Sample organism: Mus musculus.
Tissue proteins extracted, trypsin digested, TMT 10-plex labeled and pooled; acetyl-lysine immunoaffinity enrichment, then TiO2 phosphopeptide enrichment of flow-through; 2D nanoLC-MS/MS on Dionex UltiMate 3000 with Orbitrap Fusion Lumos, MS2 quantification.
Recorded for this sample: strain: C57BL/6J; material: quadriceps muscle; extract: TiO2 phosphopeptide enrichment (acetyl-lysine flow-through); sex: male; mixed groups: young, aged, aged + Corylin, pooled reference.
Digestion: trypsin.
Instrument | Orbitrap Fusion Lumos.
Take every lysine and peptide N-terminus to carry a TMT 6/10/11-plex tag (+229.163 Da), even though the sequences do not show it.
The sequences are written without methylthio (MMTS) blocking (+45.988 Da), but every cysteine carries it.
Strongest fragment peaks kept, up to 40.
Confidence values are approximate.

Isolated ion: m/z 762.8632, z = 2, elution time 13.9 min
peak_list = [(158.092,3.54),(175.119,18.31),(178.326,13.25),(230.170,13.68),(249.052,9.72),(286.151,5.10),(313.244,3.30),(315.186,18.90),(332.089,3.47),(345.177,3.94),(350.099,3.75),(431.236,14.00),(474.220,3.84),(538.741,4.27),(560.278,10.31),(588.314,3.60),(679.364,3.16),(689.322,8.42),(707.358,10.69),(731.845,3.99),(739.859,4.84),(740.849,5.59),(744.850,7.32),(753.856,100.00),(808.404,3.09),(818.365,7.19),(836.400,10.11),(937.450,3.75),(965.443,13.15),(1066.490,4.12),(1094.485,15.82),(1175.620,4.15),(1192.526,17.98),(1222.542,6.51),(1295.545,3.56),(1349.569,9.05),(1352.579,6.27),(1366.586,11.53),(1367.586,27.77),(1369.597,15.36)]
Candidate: GHNVT(ph)EFQQR
Posterior probability: 98%
Mods: phosphorylation on T5; Formula: C59[13C]4H99N19[15N]O22P; Theoretical neutral mass: 1523.7085 Da; Mass error: +2.2 ppm; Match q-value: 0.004; Source protein: ERO1-like protein alpha (Ero1a, Q8R180); Protein's organism: Mus musculus; Measured neutral mass: 1523.712 Da
Fragment assignments:
175.119	y1
431.236	y3
818.365	b5
474.220	b6 2+
1094.485	b7
1222.542	b8
158.092	y1-NH3
286.151	y2-NH3
345.177	y5-H2O 2+
538.741	b7-H2O 2+
1066.490	a7
753.856	prec-H2O 2+
230.170	cleaved tag